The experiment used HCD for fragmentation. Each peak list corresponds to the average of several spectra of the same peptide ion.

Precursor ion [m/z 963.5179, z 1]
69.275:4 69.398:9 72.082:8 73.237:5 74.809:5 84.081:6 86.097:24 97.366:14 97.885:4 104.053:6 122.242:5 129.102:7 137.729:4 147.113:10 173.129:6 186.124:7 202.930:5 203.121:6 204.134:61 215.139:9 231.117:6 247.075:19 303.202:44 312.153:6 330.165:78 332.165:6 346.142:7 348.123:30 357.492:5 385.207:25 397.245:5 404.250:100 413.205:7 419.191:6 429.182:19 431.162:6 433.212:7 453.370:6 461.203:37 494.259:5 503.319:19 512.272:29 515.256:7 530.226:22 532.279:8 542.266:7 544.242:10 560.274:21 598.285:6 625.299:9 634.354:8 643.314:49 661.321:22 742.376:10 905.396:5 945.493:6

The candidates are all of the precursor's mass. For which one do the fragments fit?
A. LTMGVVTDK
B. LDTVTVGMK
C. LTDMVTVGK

C, LTDMVTVGK. Matching b and y ions: 2 for A, 3 for B and 11 for C.

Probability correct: 0.99
Peak assignments:
| m/z | ion |
|---|---|
| 147.113 | y1 |
| 204.134 | y2 |
| 303.202 | y3 |
| 404.250 | y4 |
| 503.319 | y5 |
| 634.354 | y6 |
| 215.139 | b2 |
| 330.165 | b3 |
| 461.203 | b4 |
| 560.274 | b5 |
| 661.321 | b6 |
| 129.102 | y1-H2O |
| 186.124 | y2-H2O |
| 542.266 | b5-H2O |
| 643.314 | b6-H2O |
| 742.376 | b7-H2O |
| 433.212 | a4 |
| 532.279 | a5 |
| 203.121 | MV-CO internal |
| 231.117 | MV internal |
| 247.075 | DM internal |
| 332.165 | MVT internal |
| 346.142 | DMV internal |
| 348.123 | TDM internal |
| 72.082 | imm V |
| 84.081 | imm K-NH3 |
| 86.097 | imm L/I |
| 104.053 | imm M |